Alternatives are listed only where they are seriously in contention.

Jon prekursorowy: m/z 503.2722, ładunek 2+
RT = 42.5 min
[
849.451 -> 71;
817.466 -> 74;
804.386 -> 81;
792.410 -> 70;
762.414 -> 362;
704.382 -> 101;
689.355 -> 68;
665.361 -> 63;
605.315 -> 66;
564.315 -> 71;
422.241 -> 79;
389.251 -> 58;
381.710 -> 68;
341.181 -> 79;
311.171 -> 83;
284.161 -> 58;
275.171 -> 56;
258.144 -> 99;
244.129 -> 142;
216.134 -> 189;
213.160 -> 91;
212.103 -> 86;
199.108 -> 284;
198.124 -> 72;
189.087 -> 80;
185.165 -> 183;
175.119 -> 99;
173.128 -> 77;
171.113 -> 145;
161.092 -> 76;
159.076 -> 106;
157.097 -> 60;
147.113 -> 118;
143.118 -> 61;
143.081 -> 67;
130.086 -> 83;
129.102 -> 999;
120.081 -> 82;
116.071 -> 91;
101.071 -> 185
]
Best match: [Carbamidomethyl]-VSPTAAFQK
Certainty: fairly confident
Modified residues: carbamidomethylation on the N-terminus
Theoretical neutral mass: 1004.5291 Da
Precursor mass error: +0.7 ppm
Backbone bonds with an ion: 7 of 8
Protein's organism: Chlorella vulgaris
Stretches of unproven order: none
Interpreted peaks:
ion	m/z
a1	129.10
y7	762.41
internal PT	199.11
a2	216.13
imm Q	101.07
internal PT-CO	171.11
b2	244.13
y1	147.11
y2-NH3	258.14
y1-NH3	130.09
imm F	120.08
b3	341.18
y3	422.24
y5	564.32
y8	849.45
y7^2	381.71
internal AA	143.08
y6	665.36
b1	157.10
y2	275.17

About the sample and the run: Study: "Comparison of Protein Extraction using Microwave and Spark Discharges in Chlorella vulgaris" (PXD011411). The biological source of the sample is Chlorella vulgaris. Pellets bead-homogenised in TRIS/NaCl/TCEP buffer with CHAPS rinse; acetone precipitation, TCEP reduction, iodoacetamide alkylation, trypsin digestion, C18 stage-tip desalting; nano-LC reversed-phase C18 245 min gradient on Q Exactive, DDA Top10 HCD, label-free. Experimental condition: material: whole cells; treatment: spark discharge; extract: pellet; time: directly processed. enzyme=trypsin. Mass spectrometer: Q Exactive. Fragmentation method: HCD.